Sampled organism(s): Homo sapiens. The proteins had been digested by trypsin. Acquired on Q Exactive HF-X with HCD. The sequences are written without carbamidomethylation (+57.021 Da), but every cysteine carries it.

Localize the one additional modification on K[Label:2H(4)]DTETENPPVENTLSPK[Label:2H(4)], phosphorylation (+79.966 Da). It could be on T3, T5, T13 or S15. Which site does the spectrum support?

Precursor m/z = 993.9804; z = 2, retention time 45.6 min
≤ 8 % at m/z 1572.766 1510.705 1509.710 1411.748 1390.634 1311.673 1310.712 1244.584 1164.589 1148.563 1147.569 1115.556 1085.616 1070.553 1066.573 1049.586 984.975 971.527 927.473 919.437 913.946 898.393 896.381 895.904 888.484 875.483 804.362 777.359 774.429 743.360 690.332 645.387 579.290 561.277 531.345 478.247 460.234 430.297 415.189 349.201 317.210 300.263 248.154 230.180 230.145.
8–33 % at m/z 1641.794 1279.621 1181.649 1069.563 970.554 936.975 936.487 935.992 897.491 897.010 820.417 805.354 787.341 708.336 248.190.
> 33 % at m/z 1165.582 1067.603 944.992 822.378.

Fits S15, not T13: y3 at 415.189 and b14 at 1572.766. Compatible with b6 at 708.336, b7 at 822.378 and y10 at 1165.582: S15. Not compatible: T5. b6 at 708.336, b7 at 822.378 and y10 at 1165.582: consistent with S15, not with T3. The modification is assigned to S15: K[Label:2H(4)]DTETENPPVENTLS[Phospho]PK[Label:2H(4)].

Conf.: 0.99
Peak labels:
248.19: y2
415.19: y3
743.36: y6
1165.58: y10
1279.62: y11
1509.71: y13
248.15: b2
349.20: b3
478.25: b4
579.29: b5
708.34: b6
822.38: b7
919.44: b8
1115.56: b10
1244.58: b11
1572.77: b14
230.18: y2-H2O
317.21: y3-H3PO4
430.30: y4-H3PO4
531.35: y5-H3PO4
645.39: y6-H3PO4
774.43: y7-H3PO4
970.55: y9-H3PO4
1067.60: y10-H3PO4
1147.57: y10-H2O
1148.56: y10-NH3
1181.65: y11-H3PO4
1390.63: y12-H2O
1411.75: y13-H3PO4
230.15: b2-H2O
460.23: b4-H2O
561.28: b5-H2O
690.33: b6-H2O
804.36: b7-H2O
805.35: b7-NH3
1641.79: b15-H3PO4
944.99: parent-H3PO4^2
984.98: parent-H2O^2
1510.71: y13 iso1